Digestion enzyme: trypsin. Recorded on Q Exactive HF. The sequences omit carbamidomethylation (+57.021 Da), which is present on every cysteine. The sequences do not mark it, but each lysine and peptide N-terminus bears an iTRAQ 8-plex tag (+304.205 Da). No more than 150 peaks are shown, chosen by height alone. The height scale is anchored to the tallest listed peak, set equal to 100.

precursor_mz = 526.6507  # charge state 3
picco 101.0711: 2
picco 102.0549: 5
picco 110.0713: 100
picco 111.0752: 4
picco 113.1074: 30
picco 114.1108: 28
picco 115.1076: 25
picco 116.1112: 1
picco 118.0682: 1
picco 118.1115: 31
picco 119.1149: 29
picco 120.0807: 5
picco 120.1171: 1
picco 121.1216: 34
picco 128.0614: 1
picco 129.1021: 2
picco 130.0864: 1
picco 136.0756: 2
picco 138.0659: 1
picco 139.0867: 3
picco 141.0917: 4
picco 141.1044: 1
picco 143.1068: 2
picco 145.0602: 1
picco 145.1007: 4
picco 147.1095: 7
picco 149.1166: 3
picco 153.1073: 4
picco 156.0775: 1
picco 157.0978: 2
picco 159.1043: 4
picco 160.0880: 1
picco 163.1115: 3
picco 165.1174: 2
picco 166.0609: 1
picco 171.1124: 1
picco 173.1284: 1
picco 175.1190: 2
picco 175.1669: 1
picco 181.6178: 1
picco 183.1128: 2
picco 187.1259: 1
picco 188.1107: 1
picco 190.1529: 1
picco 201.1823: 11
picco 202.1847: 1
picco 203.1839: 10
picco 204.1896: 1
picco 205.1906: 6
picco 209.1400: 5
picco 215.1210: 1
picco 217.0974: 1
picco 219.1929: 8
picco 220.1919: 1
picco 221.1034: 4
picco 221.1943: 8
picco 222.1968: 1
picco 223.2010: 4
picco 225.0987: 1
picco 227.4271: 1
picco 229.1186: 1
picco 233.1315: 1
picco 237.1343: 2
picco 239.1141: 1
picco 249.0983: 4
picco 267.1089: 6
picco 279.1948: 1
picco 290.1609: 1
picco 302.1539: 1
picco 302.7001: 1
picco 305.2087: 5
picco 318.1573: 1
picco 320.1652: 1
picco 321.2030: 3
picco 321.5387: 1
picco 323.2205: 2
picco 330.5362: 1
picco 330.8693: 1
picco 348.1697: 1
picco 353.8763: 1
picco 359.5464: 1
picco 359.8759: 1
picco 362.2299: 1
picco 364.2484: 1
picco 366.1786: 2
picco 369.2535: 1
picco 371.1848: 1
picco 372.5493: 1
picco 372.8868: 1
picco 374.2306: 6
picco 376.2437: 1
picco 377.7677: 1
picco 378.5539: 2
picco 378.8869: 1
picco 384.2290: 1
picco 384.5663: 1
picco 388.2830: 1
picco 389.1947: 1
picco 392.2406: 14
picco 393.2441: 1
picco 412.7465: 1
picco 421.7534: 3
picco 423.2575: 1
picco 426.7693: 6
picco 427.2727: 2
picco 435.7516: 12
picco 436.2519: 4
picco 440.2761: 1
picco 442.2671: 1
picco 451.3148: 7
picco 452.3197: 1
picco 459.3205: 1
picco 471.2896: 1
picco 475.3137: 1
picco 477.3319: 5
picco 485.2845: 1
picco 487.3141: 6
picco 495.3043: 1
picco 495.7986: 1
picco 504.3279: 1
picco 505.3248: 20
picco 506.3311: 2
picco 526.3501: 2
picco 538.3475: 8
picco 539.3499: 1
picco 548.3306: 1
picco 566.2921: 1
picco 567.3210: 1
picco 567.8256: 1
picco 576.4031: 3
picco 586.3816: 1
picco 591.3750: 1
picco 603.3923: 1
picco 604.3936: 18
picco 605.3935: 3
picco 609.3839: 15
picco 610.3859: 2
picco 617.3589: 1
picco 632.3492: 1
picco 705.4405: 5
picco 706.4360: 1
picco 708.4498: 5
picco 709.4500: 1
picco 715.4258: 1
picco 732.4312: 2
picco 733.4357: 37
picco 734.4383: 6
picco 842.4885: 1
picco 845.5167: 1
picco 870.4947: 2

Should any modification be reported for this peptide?
None.

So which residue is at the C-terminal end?
Lysine, written K.

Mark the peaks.
imm. E at 102.05 | imm. H at 110.07 | imm. H 13C at 111.08 | reporter ion at 113.11 | reporter ion at 114.11 | reporter ion at 115.11 | reporter ion at 116.11 | reporter ion at 118.11 | reporter ion at 119.11 | reporter ion at 120.12 | reporter ion at 121.12 | int(VA) at 171.11 | int(HV-CO) at 209.14 | int(VE) at 229.12 | int(HV) at 237.13 | int(EH-CO) at 239.11 | int(EH-H2O) at 249.10 | int(EH) at 267.11 | intact tag at 305.21 | a1 at 364.25 | b1 at 392.24 | b1 13C at 393.24 | y5++ at 423.26 | b5++ at 435.75 | b5++ 13C at 436.25 | y1 at 451.31 | y1 13C at 452.32 | a2 at 477.33 | b6++ at 485.28 | b2-H2O at 487.31 | b2 at 505.32 | b2 13C at 506.33 | y2 at 538.35 | y2 13C at 539.35 | a3 at 576.40 | b3-H2O at 586.38 | y3-H2O at 591.38 | b3 at 604.39 | b3 13C at 605.39 | y3 at 609.38 | y3 13C at 610.39 | a4 at 705.44 | y4 at 708.45 | y4 13C at 709.45 | b4-H2O at 715.43 | b4 at 733.44 | b4 13C at 734.44 | y5 at 845.52 | b5 at 870.49

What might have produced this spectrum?
SIVEHVASK [0.99]

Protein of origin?
Phosphoserine phosphatase (A0A8C2RG93), residues 117 to 125 (other genes whose proteins hold it: 1).

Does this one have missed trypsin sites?
Missed sites: 0.